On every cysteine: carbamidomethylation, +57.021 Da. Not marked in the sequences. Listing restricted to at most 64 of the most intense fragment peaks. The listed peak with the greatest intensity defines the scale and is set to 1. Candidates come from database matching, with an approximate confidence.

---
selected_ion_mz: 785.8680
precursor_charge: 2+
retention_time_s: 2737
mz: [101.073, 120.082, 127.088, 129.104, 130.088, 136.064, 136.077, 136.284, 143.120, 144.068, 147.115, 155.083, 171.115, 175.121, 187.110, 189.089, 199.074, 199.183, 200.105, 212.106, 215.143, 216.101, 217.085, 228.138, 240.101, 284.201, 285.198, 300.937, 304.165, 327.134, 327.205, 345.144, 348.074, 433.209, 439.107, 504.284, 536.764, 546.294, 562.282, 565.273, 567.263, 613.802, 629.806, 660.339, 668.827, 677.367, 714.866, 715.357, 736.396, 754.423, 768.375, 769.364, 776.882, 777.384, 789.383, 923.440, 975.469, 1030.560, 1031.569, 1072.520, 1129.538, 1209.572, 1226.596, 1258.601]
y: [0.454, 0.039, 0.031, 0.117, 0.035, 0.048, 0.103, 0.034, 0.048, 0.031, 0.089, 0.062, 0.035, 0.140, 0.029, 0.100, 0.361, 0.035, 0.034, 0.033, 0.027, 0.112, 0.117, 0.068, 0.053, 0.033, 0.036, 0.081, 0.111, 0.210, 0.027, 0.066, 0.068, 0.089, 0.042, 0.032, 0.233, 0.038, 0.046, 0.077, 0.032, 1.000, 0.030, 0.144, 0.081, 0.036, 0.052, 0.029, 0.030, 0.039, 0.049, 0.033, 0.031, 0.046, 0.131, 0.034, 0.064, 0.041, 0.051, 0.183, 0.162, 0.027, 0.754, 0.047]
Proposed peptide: DTQPGPWENIEER, probability 99%
Modified residues: none
Formula: C67H99N19O25
Theoretical neutral mass: 1569.7059 Da
Mass error: +9.9 ppm
Matched intensity: 73%
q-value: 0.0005
Protein: 30S ribosomal protein S1 (rpsA, A0AAW9K3U8)
Location: 270-282
Species: Carnobacterium maltaromaticum
Precursor neutral mass: 1569.721 Da
Peak labels: 175.121: y1 | 304.165: y2 | 433.209: y3 | 546.294: y4 | 660.339: y5 | 789.383: y6 | 975.469: y7 | 1072.520: y8 | 536.764: y8²⁺ | 1129.538: y9 | 565.273: y9²⁺ | 1226.596: y10 | 613.802: y10²⁺ | 217.085: b2 | 345.144: b3 | 1209.572: y10-NH3 | 668.827: y11-H2O²⁺ | 199.074: b2-H2O | 327.134: b3-H2O | 189.089: a2 | 127.088: internal-PG-CO | 155.083: internal-PG | 228.138: internal-NI | 567.263: internal-PGPWE | 769.364: internal-PWENIE | 101.073: immonium Q

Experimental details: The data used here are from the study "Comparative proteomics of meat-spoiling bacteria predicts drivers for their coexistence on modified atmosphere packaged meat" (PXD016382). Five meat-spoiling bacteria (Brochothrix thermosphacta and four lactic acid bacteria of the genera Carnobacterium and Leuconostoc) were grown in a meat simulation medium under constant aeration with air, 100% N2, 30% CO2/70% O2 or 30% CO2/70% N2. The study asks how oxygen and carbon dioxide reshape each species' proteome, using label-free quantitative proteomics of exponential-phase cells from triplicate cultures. The sample: material: bacterial cells; medium: meat simulation medium; time: exponential growth phase. Proteins were proteolysed with trypsin. Peptides were fragmented with HCD and the spectra were recorded on Q Exactive HF-X.